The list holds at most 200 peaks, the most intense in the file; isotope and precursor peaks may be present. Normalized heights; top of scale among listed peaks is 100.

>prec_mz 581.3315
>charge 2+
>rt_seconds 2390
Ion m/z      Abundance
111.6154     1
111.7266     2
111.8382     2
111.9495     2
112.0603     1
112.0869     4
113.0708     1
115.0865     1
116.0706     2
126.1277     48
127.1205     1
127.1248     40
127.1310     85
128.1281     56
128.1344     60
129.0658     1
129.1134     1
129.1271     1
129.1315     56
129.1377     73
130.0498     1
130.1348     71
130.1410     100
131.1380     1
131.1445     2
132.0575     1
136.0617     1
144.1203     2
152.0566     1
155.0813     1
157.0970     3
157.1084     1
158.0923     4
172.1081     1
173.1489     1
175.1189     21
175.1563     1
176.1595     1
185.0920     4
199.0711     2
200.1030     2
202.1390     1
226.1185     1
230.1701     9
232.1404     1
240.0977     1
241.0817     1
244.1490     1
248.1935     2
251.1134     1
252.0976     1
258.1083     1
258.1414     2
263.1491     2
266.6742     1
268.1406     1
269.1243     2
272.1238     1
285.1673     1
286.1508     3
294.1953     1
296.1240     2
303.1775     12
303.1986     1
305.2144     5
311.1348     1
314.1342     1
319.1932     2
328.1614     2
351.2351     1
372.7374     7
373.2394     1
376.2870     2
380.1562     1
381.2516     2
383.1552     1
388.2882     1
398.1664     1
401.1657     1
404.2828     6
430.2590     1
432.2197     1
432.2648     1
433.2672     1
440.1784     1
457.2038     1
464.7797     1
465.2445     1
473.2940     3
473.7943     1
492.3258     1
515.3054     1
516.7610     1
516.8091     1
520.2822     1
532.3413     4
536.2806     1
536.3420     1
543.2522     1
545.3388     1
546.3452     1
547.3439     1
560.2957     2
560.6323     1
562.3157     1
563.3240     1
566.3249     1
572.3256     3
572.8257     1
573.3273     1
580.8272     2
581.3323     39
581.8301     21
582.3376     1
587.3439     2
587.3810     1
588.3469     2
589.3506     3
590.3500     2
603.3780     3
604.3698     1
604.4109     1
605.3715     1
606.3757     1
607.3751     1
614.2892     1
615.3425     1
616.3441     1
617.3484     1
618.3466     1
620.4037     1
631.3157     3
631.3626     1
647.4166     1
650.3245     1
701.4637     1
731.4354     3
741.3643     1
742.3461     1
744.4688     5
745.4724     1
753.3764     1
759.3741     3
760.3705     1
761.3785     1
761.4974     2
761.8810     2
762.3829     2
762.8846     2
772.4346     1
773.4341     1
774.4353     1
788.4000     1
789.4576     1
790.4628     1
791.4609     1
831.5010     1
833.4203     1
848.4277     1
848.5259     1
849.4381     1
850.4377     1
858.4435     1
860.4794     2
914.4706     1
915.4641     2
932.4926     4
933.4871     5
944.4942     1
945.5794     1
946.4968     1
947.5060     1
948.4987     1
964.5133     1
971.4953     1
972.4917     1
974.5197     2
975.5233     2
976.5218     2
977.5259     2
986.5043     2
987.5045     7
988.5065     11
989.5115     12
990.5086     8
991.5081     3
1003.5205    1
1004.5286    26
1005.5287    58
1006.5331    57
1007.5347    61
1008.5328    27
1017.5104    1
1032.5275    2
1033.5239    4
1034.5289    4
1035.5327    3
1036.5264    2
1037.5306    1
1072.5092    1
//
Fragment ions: 112.0869 [immonium R-NH3], 126.1277 [tag reporter], 127.1205 [tag reporter], 127.1248 [tag reporter], 127.1310 [tag reporter], 128.1281 [tag reporter], 128.1344 [tag reporter], 129.1134 [immonium R], 129.1271 [tag reporter], 129.1315 [tag reporter], 129.1377 [tag reporter], 130.1348 [tag reporter], 130.1410 [tag reporter], 131.1380 [tag reporter], 131.1445 [tag reporter], 157.1084 [y(1)-H2O], 158.0923 [y(1)-NH3], 175.1189 [y(1)], 199.0711 [b(2)-H2O], 296.1240 [b(3)-H2O], 305.2144 [cleaved tag], 314.1342 [b(3)], 372.7374 [y(4)-NH3++], 373.2394 [y(4)-NH3++ iso1], 381.2516 [y(4)++], 383.1552 [b(4)-H2O], 401.1657 [b(4)], 464.7797 [y(6)-NH3++], 473.2940 [y(6)++], 473.7943 [y(6)++ iso1], 516.8091 [y(7)++], 572.3256 [prec-H2O++], 572.8257 [prec-H2O++ iso1], 573.3273 [prec-H2O++ iso2], 581.3323 [prec++], 581.8301 [prec++ iso1], 647.4166 [y(3)-NH3], 744.4688 [y(4)-NH3], 745.4724 [y(4)-NH3 iso1], 761.4974 [y(4)], 831.5010 [y(5)-NH3], 848.5259 [y(5)], 945.5794 [y(6)]
Candidate: [Acetyl]-SSPSPGK[TMTpro]R - 90%
Formula: C43[13C]7H85N13[15N]2O16; Mass error: +0.9 ppm; Intensity explained: 59%; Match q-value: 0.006; Residues whose order the peaks leave open: P5-K7

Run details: Taxon: Homo sapiens. The digesting enzyme was trypsin. Note that the data were acquired on Orbitrap Exploris 480 with HCD fragmentation.